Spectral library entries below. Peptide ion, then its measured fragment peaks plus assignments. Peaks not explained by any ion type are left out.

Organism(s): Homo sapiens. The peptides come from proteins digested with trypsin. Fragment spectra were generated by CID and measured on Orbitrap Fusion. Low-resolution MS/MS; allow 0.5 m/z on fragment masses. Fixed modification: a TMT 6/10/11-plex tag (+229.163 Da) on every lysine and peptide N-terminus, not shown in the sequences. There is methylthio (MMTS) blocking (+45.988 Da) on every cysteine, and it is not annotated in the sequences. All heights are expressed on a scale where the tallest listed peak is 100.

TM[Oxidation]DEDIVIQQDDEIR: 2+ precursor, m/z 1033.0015
<peaks>
837.42;100 <b5+>
1472.74;75 <y12+>
532.21;72 <y4+>
1343.95;46 <y11+>
1023.94;43 <precursor-H2O++>
1648.89;33 <b12+>
593.31;33 <b3+>
1162.63;28 <b8+>
1533.76;21 <b11+>
1534.81;17 <b11+ isotope>
</peaks>
Confidence in the match: 0.99

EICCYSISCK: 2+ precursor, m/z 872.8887
<peaks>
612.66;100 <y3+>
1273.45;94 <y8+>
863.91;78 <precursor-H2O++>
359.11;68 <b1+>
1020.50;65 <b6+>
812.53;61 <y5+>
1386.51;54 <y9+>
1115.56;51 <b7-H2O+>
1124.73;45 <y7+>
331.31;43 <a1+>
933.25;42 <b5+>
725.32;38 <y4+>
472.44;34 <b2+>
376.43;31 <y1+>
1351.73;30 <b9-H2O+>
1220.66;28 <b8+>
621.29;25 <b3+>
525.47;21 <y2+>
770.57;20 <b4+>
905.40;18 <a5+>
1133.63;14 <b7+>
813.50;14 <y5+ isotope>
</peaks>
Confidence in the match: 0.99

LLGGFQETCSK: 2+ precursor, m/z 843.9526
<peaks>
1231.71;100 <y9+>
1344.68;82 <y10+>
343.25;51 <b1+>
713.42;48 <y4+>
456.40;44 <b2+>
974.58;32 <b7+>
1174.56;28 <y8+>
717.62;26 <b5+>
970.54;25 <y6+>
612.46;22 <y3+>
376.32;20 <y1+>
513.57;19 <b3+>
315.33;19 <a1+>
570.39;17 <b4+>
463.29;16 <y2+>
689.49;14 <a5+>
1311.74;14 <b10+>
1117.54;13 <y7+>
1075.61;13 <b8+>
1345.85;10 <y10+ isotope>
817.56;7 <a6+>
1213.54;6 <y9-H2O+>
714.48;6 <y4+ isotope>
</peaks>
Confidence in the match: 0.99

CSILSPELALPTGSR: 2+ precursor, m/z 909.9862
<peaks>
1040.60;100 <y10+>
1127.49;84 <y11+>
1240.92;81 <y12+>
779.46;69 <b5+>
692.45;64 <b4+>
1302.78;57 <b10+>
579.30;49 <b3+>
900.79;48 <precursor-H2O++>
814.49;47 <y8+>
517.38;38 <y5+>
1005.59;21 <b7+>
1041.74;19 <y10+ isotope>
379.41;19 <b1+>
1189.80;18 <b9+>
780.33;14 <b5+ isotope>
</peaks>
Confidence in the match: 0.99